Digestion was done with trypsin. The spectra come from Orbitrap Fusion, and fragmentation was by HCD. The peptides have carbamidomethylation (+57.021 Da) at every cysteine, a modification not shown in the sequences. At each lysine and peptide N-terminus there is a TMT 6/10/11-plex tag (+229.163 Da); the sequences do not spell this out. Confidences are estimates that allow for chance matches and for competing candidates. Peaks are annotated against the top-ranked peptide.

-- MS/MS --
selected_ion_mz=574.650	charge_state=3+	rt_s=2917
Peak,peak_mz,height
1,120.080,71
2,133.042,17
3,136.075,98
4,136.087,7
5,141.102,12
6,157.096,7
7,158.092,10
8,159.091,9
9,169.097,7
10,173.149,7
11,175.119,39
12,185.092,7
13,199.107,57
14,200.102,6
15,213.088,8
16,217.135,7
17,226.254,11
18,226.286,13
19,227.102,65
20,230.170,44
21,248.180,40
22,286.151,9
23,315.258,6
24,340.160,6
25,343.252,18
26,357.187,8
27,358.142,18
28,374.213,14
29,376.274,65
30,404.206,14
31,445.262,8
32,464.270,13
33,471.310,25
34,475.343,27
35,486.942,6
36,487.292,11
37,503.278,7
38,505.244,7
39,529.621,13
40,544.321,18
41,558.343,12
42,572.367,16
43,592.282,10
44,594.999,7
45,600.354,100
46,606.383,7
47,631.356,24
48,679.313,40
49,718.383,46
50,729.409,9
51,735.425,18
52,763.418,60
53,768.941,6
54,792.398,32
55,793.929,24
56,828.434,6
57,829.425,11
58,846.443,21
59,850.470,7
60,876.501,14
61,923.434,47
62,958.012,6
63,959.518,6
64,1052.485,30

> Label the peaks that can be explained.
175.119 (y(1)) | 374.213 (y(3)) | 487.292 (y(4)) | 544.321 (y(5)) | 631.356 (y(6)) | 718.383 (y(7)) | 846.443 (y(8)) | 959.518 (y(9)) | 343.252 (b(1)) | 471.310 (b(2)) | 600.354 (b(3)) | 763.418 (b(4)) | 876.501 (b(5)) | 158.092 (y(1)-NH3) | 286.151 (y(2)-NH3) | 357.187 (y(3)-NH3) | 828.434 (y(8)-H2O) | 829.425 (y(8)-NH3) | 315.258 (a(1)) | 572.367 (a(3)) | 735.425 (a(4)) | 200.102 (int AQ) | 136.075 (immonium Y) | 230.170 (whole tag)

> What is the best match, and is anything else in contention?
- IQEYLQSSGLAQR	0.99

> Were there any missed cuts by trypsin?
No site was missed.

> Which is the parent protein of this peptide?
Huntingtin (HTT, P42858), residues 2039 to 2051.